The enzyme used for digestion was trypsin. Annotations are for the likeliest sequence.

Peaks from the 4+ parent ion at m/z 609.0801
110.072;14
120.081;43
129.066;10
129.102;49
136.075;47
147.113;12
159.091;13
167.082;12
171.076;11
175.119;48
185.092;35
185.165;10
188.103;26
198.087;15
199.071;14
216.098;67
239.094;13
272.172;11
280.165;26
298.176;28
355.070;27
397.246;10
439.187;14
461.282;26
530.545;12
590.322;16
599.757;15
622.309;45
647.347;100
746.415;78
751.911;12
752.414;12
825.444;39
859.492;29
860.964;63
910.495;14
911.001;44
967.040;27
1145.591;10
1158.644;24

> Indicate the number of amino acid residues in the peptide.
23 residues.

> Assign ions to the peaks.
y(1) +R (175.119); y(4) +SAK (461.282); y(5) +E (590.322); y(6) +G (647.347); y(7) +V (746.415); y(8) +L (859.492); y(11) +GEI (1158.644); y(14)++ +TDK (751.911); y(15)++ +F (825.444); y(16)++ +A (860.964); y(17)++ +V (910.495); y(18)++ +I (967.040); b(2) +NT (216.098); b(2)-H2O (198.087); b(2)-NH3 (199.071); a(2) (188.103); PS-H2O internal (167.082); PS internal (185.092); PSI-H2O internal (280.165); PSI internal (298.176); PSIV internal (397.246); immonium F (120.081); y(14)++ M+1 (752.414)

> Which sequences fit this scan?
NTTPSIVAFTDKGEILVGESAKR
Match confidence: confident